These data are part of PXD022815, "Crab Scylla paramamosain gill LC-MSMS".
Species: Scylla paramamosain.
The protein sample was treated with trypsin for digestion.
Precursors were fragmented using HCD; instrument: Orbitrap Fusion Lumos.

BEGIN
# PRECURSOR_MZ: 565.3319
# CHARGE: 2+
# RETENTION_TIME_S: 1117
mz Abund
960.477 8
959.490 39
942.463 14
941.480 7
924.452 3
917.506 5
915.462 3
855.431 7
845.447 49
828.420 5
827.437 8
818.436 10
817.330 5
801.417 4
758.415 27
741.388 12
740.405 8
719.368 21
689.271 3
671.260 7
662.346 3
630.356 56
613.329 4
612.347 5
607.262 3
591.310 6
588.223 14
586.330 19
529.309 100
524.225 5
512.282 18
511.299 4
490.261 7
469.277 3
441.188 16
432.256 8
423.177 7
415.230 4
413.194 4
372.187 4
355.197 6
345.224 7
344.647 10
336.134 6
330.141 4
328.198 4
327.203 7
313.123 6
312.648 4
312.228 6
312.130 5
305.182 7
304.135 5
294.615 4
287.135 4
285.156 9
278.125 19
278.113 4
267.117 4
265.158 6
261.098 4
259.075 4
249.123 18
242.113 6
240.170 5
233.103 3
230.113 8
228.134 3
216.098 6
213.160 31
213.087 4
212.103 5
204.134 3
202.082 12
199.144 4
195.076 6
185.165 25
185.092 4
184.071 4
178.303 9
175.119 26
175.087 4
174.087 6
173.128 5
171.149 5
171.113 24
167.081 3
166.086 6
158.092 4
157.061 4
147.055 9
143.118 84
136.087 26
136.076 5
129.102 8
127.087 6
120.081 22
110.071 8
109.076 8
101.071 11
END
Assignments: 204.134 [y2], 305.182 [y3], 490.261 [y5], 591.310 [y6], 662.346 [y7], 719.368 [y8], 818.436 [y9], 917.506 [y10], 213.160 [b2], 312.228 [b3], 129.102 [y1-H2O], 415.230 [y4-H2O], 801.417 [y9-NH3], 185.165 [a2], 101.071 [immonium Q]
Hits:
1. VLVVGATGQTGK | 90%
Modified residues: none; Molecular formula: C49H88N14O16; Bonds covered: 8 of 11; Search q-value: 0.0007; Residues the ladder does not order: V1-L2, G8-Q9, G11-K12